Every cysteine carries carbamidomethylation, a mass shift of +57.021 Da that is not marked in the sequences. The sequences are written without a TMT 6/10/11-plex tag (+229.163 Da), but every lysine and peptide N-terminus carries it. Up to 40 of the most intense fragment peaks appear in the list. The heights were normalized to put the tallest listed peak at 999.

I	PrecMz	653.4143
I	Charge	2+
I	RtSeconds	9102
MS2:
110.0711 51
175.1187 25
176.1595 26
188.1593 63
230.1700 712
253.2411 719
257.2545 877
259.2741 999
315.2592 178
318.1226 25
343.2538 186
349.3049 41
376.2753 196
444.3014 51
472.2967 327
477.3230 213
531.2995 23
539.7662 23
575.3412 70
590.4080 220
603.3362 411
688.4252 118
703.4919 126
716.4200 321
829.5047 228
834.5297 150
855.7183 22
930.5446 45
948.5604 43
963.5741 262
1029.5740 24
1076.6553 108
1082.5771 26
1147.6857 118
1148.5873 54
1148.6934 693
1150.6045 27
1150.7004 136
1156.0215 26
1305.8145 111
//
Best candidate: IEMILTK
Posterior probability: 99%
Modified residues: only the fixed ones
Chemical formula: C54[13C]8H110N10[15N]2O15S
Monoisotopic mass: 1304.8143 Da
Bonds covered: 6 of 6
Protein match: Uncharacterized protein (MGAL_10B081404, A0A8B6EUJ0)
Position in protein: 178-184
Organism: Mytilus galloprovincialis
Neutral mass: 1304.814 Da
Residues whose order the peaks leave open: none
Peak assignments: whole tag 230.17, a1 315.26, b1 343.25, y1 376.28, a2 444.30, b2 472.30, y2 477.32, a3 575.34, y3 590.41, b3 603.34, a4 688.43, y4 703.49, b4 716.42, b5 829.50, y5 834.53, b6 930.54, y6 963.57, p 1305.81

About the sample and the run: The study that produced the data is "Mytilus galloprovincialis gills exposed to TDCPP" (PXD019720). Source species: Mytilus galloprovincialis. Sample details: run type: fraction series; material: gills; mixed conditions: control, solvent control (acetone) and TDCPP 10 µg/L at 7 and 28 days; extract: high pH reversed-phase peptide fraction; fraction: fraction 7. Digestion: trypsin. Instrument: LTQ Orbitrap Elite.